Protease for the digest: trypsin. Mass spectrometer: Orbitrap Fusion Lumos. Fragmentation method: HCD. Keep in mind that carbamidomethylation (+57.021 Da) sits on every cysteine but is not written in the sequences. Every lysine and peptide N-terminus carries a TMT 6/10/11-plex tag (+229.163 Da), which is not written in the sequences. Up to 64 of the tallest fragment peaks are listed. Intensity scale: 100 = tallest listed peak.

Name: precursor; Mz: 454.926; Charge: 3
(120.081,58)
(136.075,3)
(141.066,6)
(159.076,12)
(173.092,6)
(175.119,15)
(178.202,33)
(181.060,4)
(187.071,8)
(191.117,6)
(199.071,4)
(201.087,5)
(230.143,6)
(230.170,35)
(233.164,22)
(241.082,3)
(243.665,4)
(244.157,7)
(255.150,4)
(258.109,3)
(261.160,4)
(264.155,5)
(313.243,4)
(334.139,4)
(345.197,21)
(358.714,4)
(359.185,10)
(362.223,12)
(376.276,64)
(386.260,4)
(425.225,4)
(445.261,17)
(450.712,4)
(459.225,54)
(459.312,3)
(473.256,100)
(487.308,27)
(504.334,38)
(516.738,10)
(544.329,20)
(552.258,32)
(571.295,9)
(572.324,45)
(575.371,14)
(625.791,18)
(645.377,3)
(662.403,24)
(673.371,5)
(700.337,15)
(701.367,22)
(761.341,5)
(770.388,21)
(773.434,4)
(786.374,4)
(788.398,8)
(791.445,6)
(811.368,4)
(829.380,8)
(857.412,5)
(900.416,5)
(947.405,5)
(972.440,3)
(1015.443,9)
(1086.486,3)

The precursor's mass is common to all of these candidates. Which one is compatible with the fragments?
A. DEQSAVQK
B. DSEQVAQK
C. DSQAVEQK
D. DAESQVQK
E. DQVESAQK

(E)

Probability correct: 99%
Peaks accounted for: 376.276 is y1, 504.334 is y2, 575.371 is y3, 662.403 is y4, 791.445 is y5, 345.197 is b1, 473.256 is b2, 572.324 is b3, 701.367 is b4, 788.398 is b5, 487.308 is y2-17, 244.157 is y2-17(2+), 645.377 is y4-17, 773.434 is y5-18, 770.388 is b5-18, 445.261 is a2, 544.329 is a3, 673.371 is a4, 141.066 is int SA-18, 159.076 is int SA, 230.170 is tag ion